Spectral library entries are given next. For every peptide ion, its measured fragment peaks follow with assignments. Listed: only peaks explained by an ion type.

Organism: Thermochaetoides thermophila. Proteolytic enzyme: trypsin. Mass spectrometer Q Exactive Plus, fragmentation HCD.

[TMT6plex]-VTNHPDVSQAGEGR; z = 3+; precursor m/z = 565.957
[110.071:48] (Imm-H)
[158.092:3] (y1-17)
[175.118:6] (y1)
[185.092:7] (PD-28 internal)
[213.086:36] (PD internal)
[215.113:3] (y2-17)
[230.170:4] (intact tag)
[232.140:21] (y2)
[301.243:3] (a1)
[312.154:13] (PDV internal)
[329.238:9] (b1)
[341.197:21] (b4^2+)
[399.187:4] (PDVS internal)
[418.203:16] (y4)
[430.285:10] (b2)
[438.723:8] (b6-17^2+)
[447.236:54] (b6^2+)
[489.240:28] (y5)
[496.771:11] (b7^2+)
[499.239:3] (y10-18^2+)
[499.734:3] (y10-17^2+)
[508.242:37] (y10^2+)
[516.333:10] (a3)
[526.320:6] (b3-18)
[531.281:7] (b8-18^2+)
[540.287:6] (b8^2+)
[544.328:100] (b3)
[559.952:6] (precursor-18^3+)
[560.284:15] (precursor-17^3+)
[567.767:3] (y11-18^2+)
[595.310:4] (b9-18^2+)
[599.288:3] (y6-18)
[600.273:6] (y6-17)
[604.316:5] (b9^2+)
[617.299:20] (y6)
[639.835:4] (b10^2+)
[653.392:46] (a4)
[663.375:3] (b4-18)
[664.361:13] (b4-17)
[681.387:80] (b4)
[686.319:3] (y7-18)
[687.305:4] (y7-17)
[704.331:81] (y7)
[732.865:4] (b12^2+)
[786.374:3] (y8-17)
[803.399:56] (y8)
[901.402:4] (y9-17)
[918.426:46] (y9)
[998.458:3] (y10-17)
[1015.478:64] (y10)
Probability: 99%

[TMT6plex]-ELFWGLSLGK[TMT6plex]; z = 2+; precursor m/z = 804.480
[120.080:10] (Imm-F)
[159.091:18] (Imm-W)
[230.169:72] (intact tag)
[331.217:18] (a1)
[359.212:76] (b1)
[376.275:38] (y1)
[433.296:49] (y2)
[444.301:16] (a2)
[472.295:73] (b2)
[546.379:29] (y3)
[591.369:23] (a3)
[619.364:100] (b3)
[633.412:60] (y4)
[746.497:20] (y5)
[795.475:21] (precursor-18^2+)
[862.465:45] (b5)
[947.551:13] (a6)
[975.549:33] (b6)
[989.596:84] (y7)
[1034.581:4] (a7)
[1044.574:7] (b7-18)
[1062.580:28] (b7)
[1136.663:53] (y8)
[1157.653:8] (b8-18)
[1175.664:9] (b8)
[1232.687:7] (b9)
[1249.749:31] (y9)
Probability: 99%

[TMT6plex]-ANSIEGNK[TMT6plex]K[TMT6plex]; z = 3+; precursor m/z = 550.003
[230.170:100] (intact tag)
[273.211:10] (a1)
[301.206:17] (b1)
[376.275:42] (y1)
[415.248:15] (b2)
[415.778:12] (y3-17^2+)
[424.290:9] (y3^2+)
[452.800:41] (y4^2+)
[502.281:13] (b3)
[517.321:11] (y5^2+)
[544.000:23] (precursor-18^3+)
[544.331:59] (precursor-17^3+)
[615.365:16] (b4)
[636.868:11] (b8^2+)
[665.889:14] (y8-17^2+)
[674.403:38] (y8^2+)
[744.406:28] (b5)
[1033.635:10] (y5)
Probability: 99%

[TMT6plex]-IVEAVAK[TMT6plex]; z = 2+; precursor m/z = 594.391
[230.169:92] (intact tag)
[300.155:4] (VEA internal)
[315.258:39] (a1)
[343.253:75] (b1)
[376.275:39] (y1)
[414.327:5] (a2)
[442.321:33] (b2)
[447.311:44] (y2)
[543.372:6] (a3)
[546.380:24] (y3)
[571.364:43] (b3)
[585.386:9] (precursor-18^2+)
[614.406:3] (a4)
[617.416:44] (y4)
[642.401:41] (b4)
[713.476:5] (a5)
[728.451:4] (y5-18)
[741.469:45] (b5)
[746.460:53] (y5)
[812.506:24] (b6)
[845.528:100] (y6)
Probability: 99%

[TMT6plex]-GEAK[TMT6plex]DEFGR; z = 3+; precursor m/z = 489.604
[112.087:9] (Imm-R-17)
[120.081:18] (Imm-F)
[158.092:19] (y1-17)
[175.119:32] (y1)
[215.114:12] (y2-17)
[230.170:27] (intact tag)
[232.140:5] (y2)
[245.077:2] (DE internal)
[287.191:4] (b1)
[362.182:7] (y3-17)
[379.208:34] (y3)
[388.239:4] (a2)
[416.234:14] (b2)
[422.768:12] (b4^2+)
[480.282:100] (b5^2+)
[483.602:9] (precursor-18^3+)
[487.272:5] (b3)
[508.250:53] (y4)
[526.290:18] (y7^2+)
[544.803:79] (b6^2+)
[590.811:4] (y8^2+)
[618.337:22] (b7^2+)
[623.278:6] (y5)
Probability: 99%

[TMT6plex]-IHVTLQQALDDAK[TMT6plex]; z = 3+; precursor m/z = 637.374
[110.071:17] (Imm-H)
[230.169:40] (intact tag)
[331.712:29] (b4-18^2+)
[340.717:35] (b4^2+)
[343.253:12] (b1)
[376.275:66] (y1)
[388.254:13] (b5-18^2+)
[397.259:16] (b5^2+)
[447.313:51] (y2)
[461.288:43] (b6^2+)
[480.311:34] (b2)
[516.806:12] (b7-17^2+)
[525.317:39] (b7^2+)
[560.835:25] (b8^2+)
[562.338:46] (y3)
[579.379:29] (b3)
[677.365:100] (y4)
[680.427:35] (b4)
[775.504:12] (b5-18)
[790.450:65] (y5)
[793.514:32] (b5)
[861.487:46] (y6)
[921.572:31] (b6)
[972.518:11] (y7-17)
[989.546:13] (y7)
Probability: 99%